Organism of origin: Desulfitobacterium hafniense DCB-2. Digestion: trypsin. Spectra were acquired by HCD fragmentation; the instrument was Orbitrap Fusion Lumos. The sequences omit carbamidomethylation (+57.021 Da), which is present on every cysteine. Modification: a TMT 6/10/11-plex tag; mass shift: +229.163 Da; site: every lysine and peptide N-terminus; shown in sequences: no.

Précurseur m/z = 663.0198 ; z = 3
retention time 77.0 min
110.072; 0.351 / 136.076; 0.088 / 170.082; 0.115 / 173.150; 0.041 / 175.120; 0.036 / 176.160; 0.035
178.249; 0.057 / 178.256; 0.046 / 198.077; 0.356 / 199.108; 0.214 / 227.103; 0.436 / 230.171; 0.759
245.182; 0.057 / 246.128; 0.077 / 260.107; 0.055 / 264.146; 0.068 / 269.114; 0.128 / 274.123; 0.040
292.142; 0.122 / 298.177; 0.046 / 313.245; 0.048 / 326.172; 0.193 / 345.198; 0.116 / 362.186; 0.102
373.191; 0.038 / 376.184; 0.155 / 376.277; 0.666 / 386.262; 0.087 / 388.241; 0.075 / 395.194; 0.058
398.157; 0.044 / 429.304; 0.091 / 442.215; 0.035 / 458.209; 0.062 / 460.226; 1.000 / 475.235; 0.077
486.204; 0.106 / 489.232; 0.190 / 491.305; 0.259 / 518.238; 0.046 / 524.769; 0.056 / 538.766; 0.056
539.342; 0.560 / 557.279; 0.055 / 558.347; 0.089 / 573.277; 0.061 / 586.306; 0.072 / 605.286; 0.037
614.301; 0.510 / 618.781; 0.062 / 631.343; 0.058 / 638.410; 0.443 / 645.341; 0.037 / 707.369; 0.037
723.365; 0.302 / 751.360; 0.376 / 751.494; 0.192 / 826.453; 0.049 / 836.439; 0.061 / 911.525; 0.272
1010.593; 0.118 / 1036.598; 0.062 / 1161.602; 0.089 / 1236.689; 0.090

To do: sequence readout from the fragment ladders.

The precursor ion (m/z 663.0198, charge 3+) has a neutral mass of 1986.038 Da.

With water plus a proton (19.018) as the starting point, the y ladder from the C-terminus reads:
y1 376.277: +357.259 = K(+229.16)
y2 539.342: +163.065 = Y
y3 638.410: +99.068 = V
y4 751.494: +113.084 = L/I
y5 911.525: +160.031 = C(+57.02)
y6 1010.593: +99.068 = V
y8 1236.689: +226.096 = possibly E + P (order not shown)
Step from the final y ion to the whole peptide (MH+): 750.36 = a gap that this step does not resolve

b series read N-terminus first; origin at a proton (1.007):
b1 345.198: +344.191 = D with the terminal +229.16
b2 460.226: +115.028 = D
b3 557.279: +97.053 = P
b4 614.301: +57.022 = G
b5 751.360: +137.059 = H

Reading, N- to C-terminus: DDPGH(226.096 Da)VCLVYK (unresolved stretches are given as masses). Read L as L or I.

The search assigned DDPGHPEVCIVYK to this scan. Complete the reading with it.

226.096 = PE (calculated 226.095)
Total: 1986.029 Da calculated, 1986.038 Da from the precursor.

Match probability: 99%
Ion assignments: y1 376.277; y2 539.342; y3 638.410; y4 751.494; y5 911.525; y6 1010.593; y8 1236.689; b1 345.198; b2 460.226; b3 557.279; b4 614.301; b5 751.360; b5 2+ 376.184; b7 2+ 489.232; b8 2+ 538.766; b9 2+ 618.781; b2-H2O 442.215; a4 586.306; a5 723.365; internal-PE-CO 199.108; internal-PE 227.103; internal-CI-CO 246.128; internal-VC 260.107; internal-CI 274.123; internal-PGH 292.142; internal-PEV 326.172; internal-VCI 373.191; internal-PEVC 486.204; internal-PGHPE 518.238; immonium H 110.072; immonium Y 136.076; tag ion 230.171